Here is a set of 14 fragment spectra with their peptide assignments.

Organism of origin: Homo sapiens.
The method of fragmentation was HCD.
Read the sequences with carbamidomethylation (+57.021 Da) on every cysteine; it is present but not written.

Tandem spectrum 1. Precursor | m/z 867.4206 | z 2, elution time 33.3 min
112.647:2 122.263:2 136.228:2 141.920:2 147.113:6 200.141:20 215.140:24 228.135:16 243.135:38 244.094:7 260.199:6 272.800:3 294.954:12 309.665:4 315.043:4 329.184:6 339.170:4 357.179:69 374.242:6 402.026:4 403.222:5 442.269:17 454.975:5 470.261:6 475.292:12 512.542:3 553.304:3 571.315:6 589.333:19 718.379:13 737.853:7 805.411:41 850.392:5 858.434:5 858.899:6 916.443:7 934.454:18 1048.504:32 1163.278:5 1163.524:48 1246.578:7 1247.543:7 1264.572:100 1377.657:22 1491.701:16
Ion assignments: 147.113: y1, 260.199: y2, 374.242: y3, 475.292: y4, 589.333: y5, 718.379: y6, 805.411: y7, 934.454: y8, 1048.504: y9, 1163.524: y10, 1264.572: y11, 1377.657: y12, 1491.701: y13, 243.135: b2, 357.179: b3, 470.261: b4, 571.315: b5, 916.443: y8-H2O, 1247.543: y11-NH3, 339.170: b3-H2O, 553.304: b5-H2O, 215.140: a2, 329.184: a3, 442.269: a4, 858.899: precursor-NH3^2, 200.141: NL-CO internal, 228.135: NL internal, 244.094: EN internal
Possible sequences:
* LENLTDNESENTNLK	99%
Theoretical neutral mass: 1732.8115 Da; Mass error: +8.7 ppm; Explained intensity: 88%

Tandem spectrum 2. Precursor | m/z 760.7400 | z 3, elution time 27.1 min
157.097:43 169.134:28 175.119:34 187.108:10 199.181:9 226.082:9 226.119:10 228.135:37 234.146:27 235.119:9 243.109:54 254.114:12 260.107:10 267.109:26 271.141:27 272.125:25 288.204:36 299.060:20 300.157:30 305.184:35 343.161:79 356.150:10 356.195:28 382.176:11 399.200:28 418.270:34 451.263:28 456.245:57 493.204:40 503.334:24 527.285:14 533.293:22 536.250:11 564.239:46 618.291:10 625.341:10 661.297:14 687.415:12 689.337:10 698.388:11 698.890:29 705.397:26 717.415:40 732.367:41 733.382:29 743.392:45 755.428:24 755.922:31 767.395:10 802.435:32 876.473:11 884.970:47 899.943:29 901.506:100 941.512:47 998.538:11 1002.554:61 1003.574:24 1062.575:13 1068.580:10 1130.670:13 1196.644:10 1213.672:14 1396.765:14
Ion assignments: 503.334: y4, 705.397: y6, 901.506: y8, 451.263: y8^2, 1002.554: y9, 1130.670: y10, 1396.765: y12, 698.890: y12^2, 755.428: y13^2, 884.970: y15^2, 941.512: y16^2, 1062.575: y18^2, 157.097: b1, 271.141: b2, 399.200: b3, 876.473: y15-NH3^2, 254.114: b2-NH3, 382.176: b3-NH3, 356.195: NQL internal, 456.245: EKTP internal
Possible sequences:
* [+43.0058]-LNQLCVLHEKTPVSDRVTK	99%
Theoretical neutral mass: 2279.2056 Da; Mass error: -3.3 ppm; Explained intensity: 38%

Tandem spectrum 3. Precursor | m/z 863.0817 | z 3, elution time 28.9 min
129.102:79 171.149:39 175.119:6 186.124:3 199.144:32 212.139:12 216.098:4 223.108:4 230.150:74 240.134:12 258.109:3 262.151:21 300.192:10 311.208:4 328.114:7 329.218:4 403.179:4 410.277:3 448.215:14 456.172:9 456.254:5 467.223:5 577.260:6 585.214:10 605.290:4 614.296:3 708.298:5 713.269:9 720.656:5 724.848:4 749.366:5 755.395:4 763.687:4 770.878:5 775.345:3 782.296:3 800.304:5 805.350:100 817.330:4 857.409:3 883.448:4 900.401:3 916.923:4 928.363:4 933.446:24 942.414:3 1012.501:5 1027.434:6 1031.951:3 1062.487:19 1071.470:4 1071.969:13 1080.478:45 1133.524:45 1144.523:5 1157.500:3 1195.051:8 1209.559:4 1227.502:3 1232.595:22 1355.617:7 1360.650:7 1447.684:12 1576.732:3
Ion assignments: 175.119: y1, 262.151: y2, 448.215: y4, 577.260: y5, 708.298: y6, 805.350: y7, 403.179: y7^2, 933.446: y8, 467.223: y8^2, 1062.487: y9, 1133.524: y10, 1232.595: y11, 1360.650: y12, 1447.684: y13, 916.923: y16^2, 1031.951: y18^2, 1080.478: y19^2, 1144.523: y20^2, 1195.051: y21^2, 199.144: b2, 300.192: b3, 755.395: b7, 883.448: b8, 1012.501: b9, 614.296: b11^2, 216.098: y4-NH3^2, 1071.470: y19-H2O^2, 1071.969: y19-NH3^2, 410.277: b4-H2O, 605.290: b11-H2O^2, 171.149: a2, 857.409: precursor-NH3^3, 212.139: TK-H2O internal, 230.150: TK internal, 258.109: QE internal, 311.208: VTK-H2O internal, 328.114: PDD internal, 329.218: VTK internal, 456.172: PDDQ internal, 585.214: PDDQE internal, 713.269: PDDQEQ internal
Possible sequences:
* VVTKPDDQEQSQVAEKPMEGESR	99%
Theoretical neutral mass: 2586.2232 Da; Mass error: +0.0 ppm; Explained intensity: 77%

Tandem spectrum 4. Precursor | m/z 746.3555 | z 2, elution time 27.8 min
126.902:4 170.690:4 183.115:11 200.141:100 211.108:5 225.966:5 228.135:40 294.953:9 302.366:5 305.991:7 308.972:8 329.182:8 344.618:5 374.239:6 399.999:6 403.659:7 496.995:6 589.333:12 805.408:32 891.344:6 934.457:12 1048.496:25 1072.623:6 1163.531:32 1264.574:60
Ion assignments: 374.239: y3, 589.333: y5, 805.408: y7, 934.457: y8, 1048.496: y9, 1163.531: y10, 1264.574: y11, 228.135: b2, 329.182: b3, 211.108: b2-NH3, 200.141: a2
Possible sequences:
* NLTDNESENTNLK	99%
Theoretical neutral mass: 1490.6849 Da; Mass error: +7.7 ppm; Explained intensity: 79%

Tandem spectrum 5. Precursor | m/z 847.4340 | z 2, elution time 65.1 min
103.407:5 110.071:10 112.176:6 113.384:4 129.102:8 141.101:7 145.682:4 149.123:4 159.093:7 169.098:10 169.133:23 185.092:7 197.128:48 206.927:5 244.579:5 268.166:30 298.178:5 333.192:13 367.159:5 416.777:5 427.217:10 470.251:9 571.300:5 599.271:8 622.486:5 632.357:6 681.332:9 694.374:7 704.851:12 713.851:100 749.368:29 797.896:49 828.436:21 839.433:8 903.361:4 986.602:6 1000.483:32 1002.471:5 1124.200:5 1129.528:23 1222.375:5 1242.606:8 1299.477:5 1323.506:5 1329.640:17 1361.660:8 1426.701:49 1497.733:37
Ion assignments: 333.192: y2, 470.251: y3, 571.300: y4, 828.436: y7, 1000.483: y9, 1129.528: y10, 1242.606: y11, 1329.640: y12, 1426.701: y13, 713.851: y13^2, 1497.733: y14, 749.368: y14^2, 797.896: y15^2, 197.128: b2, 268.166: b3, 694.374: b7, 1361.660: b14, 681.332: b14^2, 129.102: y1-H2O, 704.851: y13-H2O^2, 169.133: a2, 141.101: PA-CO internal, 169.098: PA internal, 185.092: PS internal, 298.178: PSL internal, 427.217: PSLE internal, 110.071: Imm-H, 159.093: Imm-W
Possible sequences:
* VPAPSLEGDLGSTHWK	99%
Theoretical neutral mass: 1692.8471 Da; Mass error: +3.7 ppm; Explained intensity: 85%

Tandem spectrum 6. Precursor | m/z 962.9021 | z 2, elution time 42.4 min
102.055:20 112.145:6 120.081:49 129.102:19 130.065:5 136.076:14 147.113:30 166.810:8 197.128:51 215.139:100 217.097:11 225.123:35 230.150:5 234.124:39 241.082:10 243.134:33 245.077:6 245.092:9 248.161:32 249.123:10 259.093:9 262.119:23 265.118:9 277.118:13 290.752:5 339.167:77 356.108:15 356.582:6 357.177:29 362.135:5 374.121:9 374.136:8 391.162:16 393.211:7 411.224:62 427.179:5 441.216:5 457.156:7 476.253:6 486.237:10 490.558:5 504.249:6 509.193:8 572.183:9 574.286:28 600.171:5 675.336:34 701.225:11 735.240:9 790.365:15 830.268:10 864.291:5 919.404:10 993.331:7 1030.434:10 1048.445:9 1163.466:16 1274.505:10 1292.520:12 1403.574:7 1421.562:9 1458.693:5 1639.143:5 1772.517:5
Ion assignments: 147.113: y1, 248.161: y2, 411.224: y3, 574.286: y4, 675.336: y5, 790.365: y6, 919.404: y7, 1048.445: y8, 1163.466: y9, 1292.520: y10, 1421.562: y11, 243.134: b2, 357.177: b3, 504.249: b4, 129.102: y1-H2O, 230.150: y2-H2O, 393.211: y3-H2O, 1030.434: y8-H2O, 1274.505: y10-H2O, 225.123: b2-H2O, 339.167: b3-H2O, 486.237: b4-H2O, 102.055: a1, 215.139: a2, 476.253: a4, 234.124: NF-CO internal, 241.082: EE-H2O internal, 245.077: ED internal, 249.123: FE-CO internal, 259.093: EE internal, 262.119: NF internal, 265.118: TY internal, 277.118: FE internal, 356.108: EED-H2O internal, 374.121: EED internal, 391.162: NFE internal, 120.081: Imm-F, 136.076: Imm-Y
Possible sequences:
* ELNFEEDEEDTYYTK	99%
Theoretical neutral mass: 1923.7898 Da; Mass error: -0.1 ppm; Explained intensity: 79%

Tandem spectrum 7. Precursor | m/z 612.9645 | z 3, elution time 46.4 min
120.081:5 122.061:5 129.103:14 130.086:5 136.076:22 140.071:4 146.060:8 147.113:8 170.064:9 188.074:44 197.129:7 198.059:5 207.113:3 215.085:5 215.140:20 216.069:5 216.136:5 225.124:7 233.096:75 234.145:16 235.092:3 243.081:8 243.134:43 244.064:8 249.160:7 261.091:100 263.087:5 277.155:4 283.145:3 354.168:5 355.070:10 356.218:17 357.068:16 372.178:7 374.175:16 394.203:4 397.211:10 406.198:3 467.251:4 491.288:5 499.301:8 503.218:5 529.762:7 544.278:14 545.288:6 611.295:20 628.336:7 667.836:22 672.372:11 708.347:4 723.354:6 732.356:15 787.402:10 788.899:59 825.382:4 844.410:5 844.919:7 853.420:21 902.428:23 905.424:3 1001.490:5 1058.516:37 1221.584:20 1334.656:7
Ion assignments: 147.113: y1, 234.145: y2, 397.211: y3, 544.278: y4, 672.372: y5, 787.402: y6, 394.203: y6^2, 902.428: y7, 1001.490: y8, 1058.516: y9, 529.762: y9^2, 1221.584: y10, 611.295: y10^2, 1334.656: y11, 667.836: y11^2, 732.356: y12^2, 788.899: y13^2, 853.420: y14^2, 261.091: b2, 374.175: b3, 503.218: b4, 129.103: y1-H2O, 130.086: y1-NH3, 216.136: y2-H2O, 723.354: y12-H2O^2, 844.410: y14-H2O^2, 243.081: b2-H2O, 233.096: a2, 215.140: EL-CO internal, 225.124: EL-H2O internal, 243.134: EL internal, 249.160: LY-CO internal, 277.155: LY internal, 354.168: ELE-H2O internal, 356.218: LEL internal, 372.178: ELE internal, 406.198: ELY internal, 120.081: Imm-F, 136.076: Imm-Y, 844.919: y14-H2O^2 iso1
Possible sequences:
* MELELYGVDDKFYSK	99%
Theoretical neutral mass: 1835.8652 Da; Mass error: +3.5 ppm; Explained intensity: 79%

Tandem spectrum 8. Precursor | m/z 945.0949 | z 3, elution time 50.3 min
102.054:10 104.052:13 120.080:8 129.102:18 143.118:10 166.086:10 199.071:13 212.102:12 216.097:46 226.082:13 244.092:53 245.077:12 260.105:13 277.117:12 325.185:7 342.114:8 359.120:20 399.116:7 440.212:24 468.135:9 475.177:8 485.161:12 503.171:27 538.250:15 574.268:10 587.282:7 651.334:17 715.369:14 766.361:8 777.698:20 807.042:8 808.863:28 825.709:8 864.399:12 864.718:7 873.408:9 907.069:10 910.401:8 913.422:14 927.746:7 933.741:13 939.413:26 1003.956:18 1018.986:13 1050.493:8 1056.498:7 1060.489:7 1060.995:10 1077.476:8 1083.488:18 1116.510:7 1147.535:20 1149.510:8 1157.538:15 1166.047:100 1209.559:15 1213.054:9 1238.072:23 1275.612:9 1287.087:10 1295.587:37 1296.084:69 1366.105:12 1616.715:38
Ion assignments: 166.086: y1, 538.250: y4, 651.334: y5, 766.361: y6, 913.422: y7, 1050.493: y8, 1147.535: y9, 574.268: y9^2, 1275.612: y10, 1616.715: y13, 808.863: y13^2, 1003.956: y16^2, 1060.489: y17^2, 1166.047: y19^2, 1209.559: y20^2, 1238.072: y21^2, 1295.587: y22^2, 907.069: y23^3, 244.092: b2, 359.120: b3, 503.171: b5, 277.117: y2-H2O, 864.399: y14-NH3^2, 1157.538: y19-NH3^2, 1287.087: y22-NH3^2, 226.082: b2-H2O, 399.116: b4-NH3, 485.161: b5-H2O, 216.097: a2, 475.177: a5, 939.413: precursor-NH3^3, 212.102: PN internal, 245.077: ED internal, 325.185: PNL internal, 440.212: PNLD internal, 587.282: PNLDF internal, 102.054: Imm-E, 120.080: Imm-F, 1060.995: y17^2 iso1, 1296.084: y22^2 iso1
Possible sequences:
* NEDGSPNLDFKPEDQPHFDIKDEF	99%
Theoretical neutral mass: 2832.2515 Da; Mass error: +4.0 ppm; Explained intensity: 76%

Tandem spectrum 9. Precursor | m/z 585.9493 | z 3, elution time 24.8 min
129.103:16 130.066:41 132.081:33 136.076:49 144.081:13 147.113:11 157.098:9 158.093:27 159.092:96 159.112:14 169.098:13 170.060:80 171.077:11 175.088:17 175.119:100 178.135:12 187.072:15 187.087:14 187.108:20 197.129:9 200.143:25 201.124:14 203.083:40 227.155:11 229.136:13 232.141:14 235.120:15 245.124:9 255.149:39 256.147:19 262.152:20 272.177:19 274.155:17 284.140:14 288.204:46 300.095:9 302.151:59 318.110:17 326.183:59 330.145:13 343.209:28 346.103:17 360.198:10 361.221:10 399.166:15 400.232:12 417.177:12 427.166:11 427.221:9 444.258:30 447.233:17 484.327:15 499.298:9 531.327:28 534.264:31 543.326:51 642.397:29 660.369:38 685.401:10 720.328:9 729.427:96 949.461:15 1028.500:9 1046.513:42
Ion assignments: 175.119: y1, 262.152: y2, 361.221: y3, 531.327: y5, 660.369: y6, 949.461: y9, 1046.513: y10, 158.093: y1-NH3, 245.124: y2-NH3, 343.209: y3-H2O, 1028.500: y10-H2O, 720.328: y14-NH3^2, 272.177: a2, 159.092: Imm-W
Possible sequences:
* WLN[+0.9840]GTHPSSDEGIVSR	90%
Theoretical neutral mass: 1754.8224 Da; Mass error: +2.1 ppm; Explained intensity: 28%

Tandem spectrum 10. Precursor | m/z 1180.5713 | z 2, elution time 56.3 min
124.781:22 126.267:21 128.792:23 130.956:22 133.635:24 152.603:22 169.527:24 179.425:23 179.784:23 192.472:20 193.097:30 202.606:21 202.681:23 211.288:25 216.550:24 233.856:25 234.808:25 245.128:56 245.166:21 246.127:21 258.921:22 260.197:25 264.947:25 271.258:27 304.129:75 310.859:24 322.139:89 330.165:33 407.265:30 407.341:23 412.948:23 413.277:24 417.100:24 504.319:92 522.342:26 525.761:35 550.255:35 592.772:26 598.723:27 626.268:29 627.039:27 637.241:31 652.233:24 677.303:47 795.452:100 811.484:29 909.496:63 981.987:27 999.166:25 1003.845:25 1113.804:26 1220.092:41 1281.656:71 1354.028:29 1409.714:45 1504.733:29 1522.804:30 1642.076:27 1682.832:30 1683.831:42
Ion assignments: 260.197: y2, 407.265: y3, 504.319: y4, 795.452: y7, 909.496: y8, 1281.656: y12, 1409.714: y13, 1522.804: y14, 1682.832: y15, 322.139: b3, 550.255: b5, 304.129: b3-H2O, 193.097: a2, 330.165: TLD internal, 1683.831: y15 iso1
Possible sequences:
* GYTLDQCIQTGVDNPGHPFIK	99%
Theoretical neutral mass: 2359.1267 Da; Mass error: +0.6 ppm; Explained intensity: 40%

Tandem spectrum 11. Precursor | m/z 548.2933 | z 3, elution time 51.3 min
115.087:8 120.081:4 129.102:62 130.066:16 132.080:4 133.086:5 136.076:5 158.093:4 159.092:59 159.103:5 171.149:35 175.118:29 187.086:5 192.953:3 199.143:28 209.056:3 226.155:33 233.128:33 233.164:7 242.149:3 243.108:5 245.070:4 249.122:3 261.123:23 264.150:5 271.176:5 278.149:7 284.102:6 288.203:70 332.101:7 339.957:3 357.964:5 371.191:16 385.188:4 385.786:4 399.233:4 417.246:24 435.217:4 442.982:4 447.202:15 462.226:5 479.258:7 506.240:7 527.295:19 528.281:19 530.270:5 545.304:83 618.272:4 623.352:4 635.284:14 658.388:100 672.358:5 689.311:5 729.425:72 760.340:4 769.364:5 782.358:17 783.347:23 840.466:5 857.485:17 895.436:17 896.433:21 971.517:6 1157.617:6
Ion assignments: 175.118: y1, 288.203: y2, 417.246: y3, 545.304: y4, 658.388: y5, 729.425: y6, 857.485: y7, 226.155: b2, 158.093: y1-NH3, 271.176: y2-NH3, 399.233: y3-H2O, 527.295: y4-H2O, 528.281: y4-NH3, 264.150: y4-H2O^2, 769.364: b6-NH3, 385.188: b6-NH3^2, 896.433: b7-H2O, 233.128: PY-CO internal, 242.149: LQ internal, 243.108: NQ internal, 261.123: PY internal, 371.191: LQE internal, 447.202: PYW internal, 760.340: PYWNQA internal, 136.076: Imm-Y, 159.092: Imm-W
Possible sequences:
* PKPYWNQALQELR	99%
Theoretical neutral mass: 1641.8627 Da; Mass error: -2.8 ppm; Explained intensity: 65%

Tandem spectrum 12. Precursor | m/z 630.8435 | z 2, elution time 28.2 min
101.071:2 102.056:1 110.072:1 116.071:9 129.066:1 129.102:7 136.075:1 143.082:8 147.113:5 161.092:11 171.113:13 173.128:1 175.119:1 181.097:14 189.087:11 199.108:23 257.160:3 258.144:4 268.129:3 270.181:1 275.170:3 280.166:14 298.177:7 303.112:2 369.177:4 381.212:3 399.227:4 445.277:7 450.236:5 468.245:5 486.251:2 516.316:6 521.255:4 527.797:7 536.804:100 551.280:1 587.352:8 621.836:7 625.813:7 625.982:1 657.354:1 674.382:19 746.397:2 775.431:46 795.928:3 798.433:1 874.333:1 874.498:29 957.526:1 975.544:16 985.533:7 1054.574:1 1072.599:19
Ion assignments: 147.113: y1, 275.170: y2, 445.277: y4, 516.316: y5, 587.352: y6, 674.382: y7, 775.431: y8, 874.498: y9, 975.544: y10, 1072.599: y11, 536.804: y11^2, 189.087: b2, 486.251: b5, 129.102: y1-H2O, 257.160: y2-H2O, 657.354: y7-NH3, 527.797: y11-H2O^2, 268.129: b3-H2O, 369.177: b4-H2O, 468.245: b5-H2O, 161.092: a2, 258.144: a3, 621.836: precursor-H2O^2, 129.066: AG internal, 143.082: AA internal, 171.113: GL internal, 181.097: TP-H2O internal, 199.108: TP internal, 280.166: PTV-H2O internal, 298.177: PTV internal, 399.227: TPTV internal, 101.071: Imm-Q
Possible sequences:
* STPTVTSAAGLQK	99%
Theoretical neutral mass: 1259.6721 Da; Mass error: +0.3 ppm; Explained intensity: 88%

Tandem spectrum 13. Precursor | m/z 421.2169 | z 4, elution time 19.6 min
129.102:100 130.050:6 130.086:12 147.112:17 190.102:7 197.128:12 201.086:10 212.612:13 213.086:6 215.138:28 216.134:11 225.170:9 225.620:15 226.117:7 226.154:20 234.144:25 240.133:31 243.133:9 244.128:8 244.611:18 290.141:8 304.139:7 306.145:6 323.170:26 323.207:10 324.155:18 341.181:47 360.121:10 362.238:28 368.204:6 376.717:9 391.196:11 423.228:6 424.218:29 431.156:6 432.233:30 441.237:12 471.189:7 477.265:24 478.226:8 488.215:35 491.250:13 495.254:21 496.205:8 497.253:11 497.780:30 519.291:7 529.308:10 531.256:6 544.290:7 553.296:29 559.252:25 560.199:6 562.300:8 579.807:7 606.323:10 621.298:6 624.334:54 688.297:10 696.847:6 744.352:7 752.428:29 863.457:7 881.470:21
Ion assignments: 147.112: y1, 234.144: y2, 362.238: y3, 477.265: y4, 624.334: y5, 752.428: y6, 376.717: y6^2, 881.470: y7, 441.237: y7^2, 497.780: y8^2, 562.300: y9^2, 226.154: b2, 341.181: b3, 488.215: b4, 244.611: b4^2, 559.252: b5, 688.297: b6, 129.102: y1-H2O, 130.086: y1-NH3, 216.134: y2-H2O, 606.323: y5-H2O, 368.204: y6-NH3^2, 863.457: y7-H2O, 432.233: y7-H2O^2, 553.296: y9-H2O^2, 323.170: b3-H2O, 324.155: b3-NH3, 424.218: b4-CH4SO, 471.189: b4-NH3, 495.254: b5-CH4SO, 531.256: a5, 201.086: AE internal, 213.086: PD internal, 215.138: EI-CO internal, 243.133: EI internal, 244.128: DK internal, 360.121: PDM[+15.9949] internal, 391.196: KFD internal, 431.156: PDM[+15.9949]A internal, 478.226: FDKS internal, 519.291: KFDK internal, 560.199: PDM[+15.9949]AE internal
Possible sequences:
* KPDM[+15.9949]AEIEKFDKSK	99%
Theoretical neutral mass: 1680.8393 Da; Mass error: -0.5 ppm; Explained intensity: 80%

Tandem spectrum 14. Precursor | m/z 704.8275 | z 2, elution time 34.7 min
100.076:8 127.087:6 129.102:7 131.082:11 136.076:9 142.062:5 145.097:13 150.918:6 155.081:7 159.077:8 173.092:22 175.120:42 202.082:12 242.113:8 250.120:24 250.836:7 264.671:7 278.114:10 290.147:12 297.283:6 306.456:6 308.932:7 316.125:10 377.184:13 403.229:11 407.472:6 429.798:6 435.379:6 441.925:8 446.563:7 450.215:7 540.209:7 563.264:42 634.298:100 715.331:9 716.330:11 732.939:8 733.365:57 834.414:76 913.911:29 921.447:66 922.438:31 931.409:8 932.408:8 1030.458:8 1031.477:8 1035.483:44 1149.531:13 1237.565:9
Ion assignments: 175.120: y1, 290.147: y2, 403.229: y3, 563.264: y4, 634.298: y5, 733.365: y6, 834.414: y7, 921.447: y8, 1035.483: y9, 1149.531: y10, 173.092: b2, 716.330: y6-NH3, 155.081: b2-H2O, 242.113: b3-H2O, 145.097: a2, 202.082: SN internal, 316.125: SNN internal
Possible sequences:
* ATSNNSTVACIDR	99%
Theoretical neutral mass: 1407.6412 Da; Mass error: -0.6 ppm; Explained intensity: 64%